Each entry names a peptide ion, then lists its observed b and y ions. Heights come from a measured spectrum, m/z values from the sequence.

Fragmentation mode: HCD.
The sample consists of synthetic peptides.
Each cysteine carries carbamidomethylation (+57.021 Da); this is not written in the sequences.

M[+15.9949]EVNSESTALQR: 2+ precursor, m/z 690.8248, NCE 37
175.119,280 [y1]; 277.085,639 [b2]; 303.178,130 [y2]; 376.154,549 [b3]
416.262,120 [y3]; 487.299,170 [y4]; 490.197,40 [b4]; 577.229,10 [b5]
588.346,180 [y5]; 675.378,579 [y6]; 804.421,290 [y7]; 891.453,539 [y8]
1005.496,999 [y9]; 1104.564,430 [y10]; 1233.607,70 [y11]

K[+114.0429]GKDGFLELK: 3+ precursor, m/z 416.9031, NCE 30
147.113,679 [y1]; 251.665,170 [y4^2]; 260.197,999 [y2]; 272.148,110 [b4^2]
300.167,50 [b2]; 325.200,110 [y5^2]; 374.193,40 [b6^2]; 389.239,529 [y3]
428.262,60 [b3]; 430.735,40 [b7^2]; 475.271,50 [y8^2]; 502.324,939 [y4]
503.782,160 [y9^2]; 543.289,210 [b4]; 600.310,60 [b5]; 649.392,549 [y5]
706.413,579 [y6]; 747.378,130 [b6]; 821.440,270 [y7]; 860.462,60 [b7]
1006.557,80 [y9]

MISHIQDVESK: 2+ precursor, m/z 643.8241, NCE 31
147.113,220 [y1]; 234.145,699 [y2]; 245.132,170 [b2]; 332.164,60 [b3]
363.187,140 [y3]; 413.200,30 [b7^2]; 462.256,270 [y4]; 469.223,270 [b4]
478.246,450 [y8^2]; 521.762,999 [y9^2]; 577.283,130 [y5]; 578.304,190 [y10^2]
582.307,200 [b5]; 705.341,370 [y6]; 710.365,70 [b6]; 818.425,490 [y7]
825.392,310 [b7]; 924.461,200 [b8]; 955.484,220 [y8]; 1042.516,649 [y9]
1053.503,260 [b9]; 1140.535,60 [b10]; 1155.600,70 [y10]

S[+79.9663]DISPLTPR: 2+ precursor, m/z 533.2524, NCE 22
272.172,160 [y2]; 283.033,30 [b2]; 292.182,90 [y5^2]; 335.698,90 [y6^2]
373.219,80 [y3]; 392.240,30 [y7^2]; 396.117,280 [b3]; 483.149,150 [b4]
486.303,20 [y4]; 583.356,819 [y5]; 670.388,999 [y6]; 783.472,50 [y7]
794.333,20 [b7]

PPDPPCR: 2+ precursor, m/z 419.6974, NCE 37
175.119,40 [y1]; 195.113,10 [b2]; 265.131,180 [y4^2]; 310.140,50 [b3]
335.150,10 [y2]; 371.171,20 [y6^2]; 432.202,120 [y3]; 529.255,999 [y4]
644.282,20 [y5]; 741.335,20 [y6]

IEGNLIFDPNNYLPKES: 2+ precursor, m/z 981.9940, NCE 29
243.134,170 [b2]; 300.155,50 [b3]; 363.187,100 [y3]; 414.198,380 [b4]
460.240,999 [y4]; 527.282,350 [b5]; 573.324,170 [y5]; 640.366,110 [b6]
736.388,30 [y6]; 787.435,20 [b7]; 850.430,20 [y7]; 902.462,70 [b8]
964.473,20 [y8]; 1061.526,430 [y9]; 1176.553,160 [y10]; 1323.622,360 [y11]
1390.664,30 [b12]; 1436.706,180 [y12]; 1503.748,30 [b13]; 1549.790,30 [y13]
1720.854,20 [y15]

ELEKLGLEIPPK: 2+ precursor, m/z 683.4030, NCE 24
147.113,60 [y1]; 243.134,90 [b2]; 244.166,110 [y2]; 341.218,999 [y3]
372.177,40 [b3]; 454.302,160 [y4]; 497.818,50 [y9^2]; 562.340,180 [y10^2]
613.356,150 [b5]; 618.882,90 [y11^2]; 670.377,40 [b6]; 753.451,330 [y7]
783.461,50 [b7]; 866.535,210 [y8]; 912.504,190 [b8]; 994.630,100 [y9]
1025.588,519 [b9]; 1123.672,50 [y10]

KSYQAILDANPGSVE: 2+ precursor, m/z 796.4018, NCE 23
148.060,40 [y1]; 247.129,190 [y2]; 334.161,40 [y3]; 488.235,999 [y5]
507.256,30 [b4]; 552.788,40 [b10^2]; 578.293,60 [b5]; 601.314,30 [b11^2]
602.278,90 [y6]; 629.825,100 [b12^2]; 673.341,150 [b13^2]; 691.377,230 [b6]
722.875,60 [b14^2]; 788.342,60 [y8]; 804.461,170 [b7]; 901.426,100 [y9]
919.488,60 [b8]; 990.525,110 [b9]; 1014.510,20 [y10]; 1085.547,10 [y11]
1104.568,709 [b10]; 1258.643,50 [b12]; 1345.675,100 [b13]

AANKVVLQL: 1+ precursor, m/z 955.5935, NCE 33
143.081,50 [b2]; 257.124,210 [b3]; 385.219,380 [b4]; 484.288,999 [b5]
583.356,639 [b6]; 696.440,370 [b7]; 813.519,40 [y7]; 824.499,130 [b8]

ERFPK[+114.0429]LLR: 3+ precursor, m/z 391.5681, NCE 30
175.119,330 [y1]; 201.147,30 [y3^2]; 286.151,200 [b2]; 288.203,569 [y2]
370.742,120 [y5^2]; 386.709,10 [b5^2]; 401.287,999 [y3]; 433.219,240 [b3]
443.251,10 [b6^2]; 522.327,50 [y7^2]; 643.425,90 [y4]; 740.478,30 [y5]
772.410,20 [b5]

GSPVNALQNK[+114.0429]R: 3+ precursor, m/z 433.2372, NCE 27
145.061,420 [b2]; 175.119,130 [y1]; 242.114,20 [b3]; 266.154,30 [y3^2]
330.183,40 [y4^2]; 386.725,80 [y5^2]; 417.257,120 [y2]; 422.243,90 [y6^2]
455.225,20 [b5]; 479.265,160 [y7^2]; 526.262,50 [b6]; 528.799,170 [y8^2]
531.300,729 [y3]; 577.325,999 [y9^2]; 659.358,879 [y4]; 772.442,320 [y5]
843.480,280 [y6]; 957.522,679 [y7]; 1056.591,90 [y8]

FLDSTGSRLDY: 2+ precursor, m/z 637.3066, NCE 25
182.081,60 [y1]; 261.160,300 [b2]; 297.108,80 [y2]; 376.187,180 [b3]
463.219,40 [b4]; 546.770,90 [b10^2]; 563.772,20 [y10^2]; 564.266,20 [b5]
566.293,20 [y4]; 653.325,50 [y5]; 710.347,280 [y6]; 811.394,190 [y7]
864.421,60 [b8]; 898.427,300 [y8]; 977.505,80 [b9]; 1013.453,999 [y9]
1092.532,70 [b10]; 1126.537,100 [y10]

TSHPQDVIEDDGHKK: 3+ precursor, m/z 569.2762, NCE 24
292.661,77 [y5^2]; 326.146,230 [b3]; 383.180,154 [b7^2]; 471.238,77 [y8^2]
666.284,154 [b6]; 690.841,999 [y12^2]; 699.342,154 [y6]; 759.371,154 [y13^2]
765.353,307 [b7]; 780.358,154 [b14^2]; 828.385,307 [y7]; 878.437,77 [b8]
941.469,77 [y8]

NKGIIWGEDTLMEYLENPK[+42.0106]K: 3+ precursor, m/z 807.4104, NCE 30
147.113,310 [y1]; 317.218,70 [y2]; 413.251,280 [b4]; 414.271,999 [y3]
467.256,80 [y7^2]; 526.335,280 [b5]; 528.314,729 [y4]; 557.780,250 [b10^2]
657.357,869 [y5]; 712.414,220 [b6]; 744.364,190 [b13^2]; 770.441,899 [y6]
898.478,100 [b8]; 933.504,979 [y7]; 1062.547,739 [y8]; 1114.553,430 [b10]
1193.587,549 [y9]; 1227.637,440 [b11]; 1358.677,100 [b12]; 1487.720,90 [b13]